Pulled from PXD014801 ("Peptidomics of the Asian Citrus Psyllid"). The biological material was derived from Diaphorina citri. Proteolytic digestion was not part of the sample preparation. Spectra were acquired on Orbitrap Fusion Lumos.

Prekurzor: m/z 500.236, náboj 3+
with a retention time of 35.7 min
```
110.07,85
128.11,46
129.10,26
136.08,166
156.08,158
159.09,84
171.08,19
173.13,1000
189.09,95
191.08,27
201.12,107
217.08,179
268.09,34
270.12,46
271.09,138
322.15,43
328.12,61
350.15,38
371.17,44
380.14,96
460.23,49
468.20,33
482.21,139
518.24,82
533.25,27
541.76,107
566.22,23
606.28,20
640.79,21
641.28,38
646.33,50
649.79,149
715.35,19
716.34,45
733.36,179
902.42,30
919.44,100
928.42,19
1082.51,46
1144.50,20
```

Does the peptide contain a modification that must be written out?
None to report.

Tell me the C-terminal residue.
H, that is, histidine.

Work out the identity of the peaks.
y1	156.08
y2	270.12
y3	371.17
y4	518.24
y5	646.33
y6	733.36
y7	919.44
y7++	460.23
y8	1082.51
y8++	541.76
y9++	606.28
y10++	649.79
b2	201.12
y6-H2O	715.35
y6-NH3	716.34
y7-NH3	902.42
y8-NH3++	533.25
y10-H2O++	640.79
y10-NH3++	641.28
a2	173.13
internal-SE-CO	189.09
internal-SE	217.08
internal-YW-CO	322.15
internal-YW	350.15
internal-SEY	380.14
internal-SEYW	566.22
immonium H	110.07
immonium Y	136.08
immonium W	159.09

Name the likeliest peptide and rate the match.
SISEYWSKFTNH
Confidence: confident
Competing matches: nothing close

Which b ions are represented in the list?
b2.

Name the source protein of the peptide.
Uncharacterized protein LOC108253501 (LOC108253501, A0A1S4ELN8), residues 24 to 35.

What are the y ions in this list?
y1, y2, y3, y4, y5, y6, y7, y8, y9 and y10.